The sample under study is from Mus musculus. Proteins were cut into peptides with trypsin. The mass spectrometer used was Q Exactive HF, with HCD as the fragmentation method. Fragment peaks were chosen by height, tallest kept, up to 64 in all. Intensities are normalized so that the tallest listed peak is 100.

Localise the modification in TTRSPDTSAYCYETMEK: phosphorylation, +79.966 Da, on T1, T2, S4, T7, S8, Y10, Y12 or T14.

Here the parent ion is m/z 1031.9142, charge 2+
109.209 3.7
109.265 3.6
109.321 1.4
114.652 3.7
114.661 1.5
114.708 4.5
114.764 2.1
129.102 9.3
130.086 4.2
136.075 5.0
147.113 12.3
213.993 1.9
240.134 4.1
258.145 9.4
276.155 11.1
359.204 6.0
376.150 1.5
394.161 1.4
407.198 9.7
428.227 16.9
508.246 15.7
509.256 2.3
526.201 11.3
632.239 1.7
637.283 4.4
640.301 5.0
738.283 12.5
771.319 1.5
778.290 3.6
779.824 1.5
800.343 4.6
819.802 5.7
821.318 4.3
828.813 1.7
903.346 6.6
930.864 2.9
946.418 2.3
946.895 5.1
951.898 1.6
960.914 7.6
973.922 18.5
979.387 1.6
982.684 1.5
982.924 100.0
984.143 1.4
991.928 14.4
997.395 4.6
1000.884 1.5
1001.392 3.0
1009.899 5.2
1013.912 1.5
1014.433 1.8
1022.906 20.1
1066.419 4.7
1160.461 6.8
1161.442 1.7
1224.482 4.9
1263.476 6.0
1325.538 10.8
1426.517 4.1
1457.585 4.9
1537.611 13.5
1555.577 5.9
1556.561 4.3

The answer is S4, corresponding to TTRS[Phospho]PDTSAYCYETMEK. Placement on S4 fits b3 at 359.204 and y15^2+ at 930.864; placement on T2 does not. Judged by b3 at 359.204 and y15^2+ at 930.864, the fit is to S4 and not to T1. Checked against b4 at 526.201, b6 at 738.283 and y13 at 1537.611: S4 fits, no fit for T7.

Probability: 0.99
Fragment annotation: [(147.113, "y1"), (276.155, "y2"), (407.198, "y3"), (508.246, "y4"), (637.283, "y5"), (800.343, "y6"), (903.346, "y7"), (1066.419, "y8"), (1224.482, "y10"), (1325.538, "y11"), (1537.611, "y13"), (930.864, "y15^2+"), (359.204, "b3"), (526.201, "b4"), (738.283, "b6"), (997.395, "b9"), (1160.461, "b10"), (1263.476, "b11"), (632.239, "b11^2+"), (1426.517, "b12"), (1555.577, "b13"), (778.290, "b13^2+"), (828.813, "b14^2+"), (129.102, "y1-18"), (130.086, "y1-17"), (258.145, "y2-18"), (428.227, "b4-98"), (640.301, "b6-98"), (821.318, "b7-18"), (979.387, "b9-18"), (1457.585, "b13-98"), (779.824, "b14-98^2+"), (819.802, "b14-18^2+"), (982.924, "prec-98^2+"), (1022.906, "prec-18^2+"), (376.150, "internal-YET-18"), (394.161, "internal-YET"), (136.075, "immonium Y")]